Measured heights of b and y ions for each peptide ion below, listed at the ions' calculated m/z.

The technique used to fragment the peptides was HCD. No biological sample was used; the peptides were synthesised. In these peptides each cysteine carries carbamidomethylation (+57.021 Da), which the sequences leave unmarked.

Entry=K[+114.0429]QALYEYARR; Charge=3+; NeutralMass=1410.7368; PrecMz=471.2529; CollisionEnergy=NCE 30
# mz;Intensity;label
175.119;7;y1
283.164;8;y4(2+)
347.685;1;y5(2+)
371.204;2;b2
402.257;1;y3
429.217;6;y6(2+)
485.759;11;y7(2+)
521.277;100;y8(2+)
565.320;2;y4
585.307;51;y9(2+)
857.426;1;y6

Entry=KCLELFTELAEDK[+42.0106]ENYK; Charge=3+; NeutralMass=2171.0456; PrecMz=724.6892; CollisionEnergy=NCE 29
# mz;Intensity;label
147.113;17;y1
310.176;13;y2
362.187;2;y5(2+)
396.210;2;b6(2+)
402.217;2;b3
419.701;2;y6(2+)
424.219;27;y3
446.733;10;b7(2+)
484.222;2;y7(2+)
511.255;8;b8(2+)
519.741;8;y8(2+)
531.260;12;b4
553.262;26;y4
567.797;3;b9(2+)
576.283;7;y9(2+)
603.315;2;b10(2+)
644.344;33;b5
691.328;2;y11(2+)
723.367;36;y5
791.412;39;b6
838.394;60;y6
892.460;16;b7
967.437;89;y7
1021.502;100;b8
1038.474;95;y8
1134.586;19;b9
1151.558;22;y9
1205.623;7;b10
1280.600;7;y10
1334.666;2;b11

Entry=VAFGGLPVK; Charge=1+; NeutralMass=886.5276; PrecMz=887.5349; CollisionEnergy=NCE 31
# mz;Intensity;label
147.113;16;y1
171.113;1;b2
246.181;5;y2
343.234;100;y3
375.203;4;b4
432.224;9;b5
456.318;6;y4
513.340;5;y5
545.308;9;b6
570.361;9;y6
642.361;4;b7
717.429;11;y7
741.429;2;b8
788.466;3;y8

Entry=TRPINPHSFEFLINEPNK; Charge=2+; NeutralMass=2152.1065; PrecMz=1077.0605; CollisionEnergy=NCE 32
# mz;Intensity;label
147.113;6;y1
258.156;10;b2
261.156;17;y2
358.208;100;y3
468.293;7;b4
487.251;9;y4
525.778;3;b9(2+)
582.336;23;b5
601.294;24;y5
663.833;62;b11(2+)
714.378;13;y6
720.375;48;b12(2+)
776.917;12;b13(2+)
827.462;5;y7
833.939;16;b14(2+)
898.460;24;b15(2+)
903.480;6;b8
946.986;3;b16(2+)
948.486;7;y16(2+)
974.531;5;y8
1004.008;5;b17(2+)
1050.548;6;b9
1103.573;4;y9
1179.591;17;b10
1250.642;3;y10
1326.659;9;b11
1337.674;4;y11
1439.743;17;b12
1474.733;2;y12
1552.827;26;b13
1571.785;8;y13
1666.870;19;b14
1795.913;50;b15

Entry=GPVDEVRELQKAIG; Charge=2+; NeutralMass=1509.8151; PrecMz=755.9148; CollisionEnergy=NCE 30
# mz;Intensity;label
155.081;11;b2
254.150;5;b3
369.177;4;b4
388.255;7;y4
516.314;2;y5
562.291;4;b10(2+)
571.830;2;y10(2+)
626.338;15;b11(2+)
661.857;100;b12(2+)
718.399;40;b13(2+)
727.404;2;y13(2+)
753.389;3;b7
882.432;5;b8
914.542;2;y8
995.516;13;b9
1123.574;28;b10
1251.669;6;b11
1257.680;3;y11

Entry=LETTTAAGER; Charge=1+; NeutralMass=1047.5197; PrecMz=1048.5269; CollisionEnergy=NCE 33
# mz;Intensity;label
175.119;100;y1
243.134;24;b2
304.162;6;y2
344.182;8;b3
361.183;15;y3
432.220;20;y4
445.229;6;b4
503.257;21;y5
546.277;4;b5
604.305;15;y6
617.314;7;b6
688.351;7;b7
705.353;10;y7
745.373;3;b8
806.400;71;y8
874.415;2;b9
935.443;3;y9

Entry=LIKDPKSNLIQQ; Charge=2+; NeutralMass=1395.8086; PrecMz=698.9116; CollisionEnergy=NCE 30
# mz;Intensity;label
147.076;86;y1
227.175;34;b2
275.135;80;y2
355.270;6;b3
388.219;10;y3
470.297;67;b4
505.306;10;b9(2+)
561.848;12;b10(2+)
585.828;58;y10(2+)
625.877;32;b11(2+)
642.370;6;y11(2+)
695.445;5;b6
782.477;8;b7
896.520;55;b8
927.526;100;y8
1009.604;37;b9
1042.553;28;y9
1122.688;98;b10
1170.648;35;y10
1250.747;23;b11

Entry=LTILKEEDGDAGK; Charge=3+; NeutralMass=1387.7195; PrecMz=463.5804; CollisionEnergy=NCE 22
# mz;Intensity;label
215.139;22;b2
275.171;5;y3
447.220;3;y5
474.717;12;y9(2+)
531.259;27;y10(2+)
562.247;2;y6
587.801;100;y11(2+)
638.325;59;y12(2+)
691.289;1;y7
820.332;3;y8
948.427;2;y9

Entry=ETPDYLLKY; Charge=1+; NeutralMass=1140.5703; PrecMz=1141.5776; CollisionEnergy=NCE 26
# mz;Intensity;label
231.098;4;b2
310.176;32;y2
423.260;25;y3
443.177;7;b4
536.344;21;y4
606.241;43;b5
699.408;36;y5
719.325;100;b6
832.409;70;b7
911.487;67;y7
960.504;12;b8
1012.535;10;y8

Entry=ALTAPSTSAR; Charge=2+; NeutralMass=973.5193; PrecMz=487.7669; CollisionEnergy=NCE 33
# mz;Intensity;label
175.119;3;y1
185.128;21;b2
286.176;13;b3
309.664;40;y6(2+)
333.188;1;y3
345.182;2;y7(2+)
434.236;4;y4
521.268;8;y5
618.321;100;y6
689.358;19;y7
790.405;39;y8

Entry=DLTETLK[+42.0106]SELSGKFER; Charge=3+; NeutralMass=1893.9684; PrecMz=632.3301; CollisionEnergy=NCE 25
# mz;Intensity;label
229.118;19;b2
330.166;6;b3
362.193;1;y6(2+)
451.230;1;y3
526.772;9;y9(2+)
611.825;15;y10(2+)
636.346;1;y5
668.367;17;y11(2+)
718.891;47;y12(2+)
723.378;3;y6
783.412;41;y13(2+)
833.936;100;y14(2+)
836.462;1;y7
1052.537;4;y9

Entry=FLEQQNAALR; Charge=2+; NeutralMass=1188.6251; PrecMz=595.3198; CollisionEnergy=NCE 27
# mz;Intensity;label
175.119;14;y1
261.160;55;b2
288.203;12;y2
336.693;2;y6(2+)
359.240;18;y3
390.202;14;b3
400.722;6;y7(2+)
430.277;14;y4
465.244;13;y8(2+)
518.261;6;b4
521.786;13;y9(2+)
544.320;33;y5
646.320;4;b5
672.379;44;y6
800.437;53;y7
831.400;2;b7
902.437;2;b8
929.480;100;y8
1015.521;1;b9
1042.564;7;y9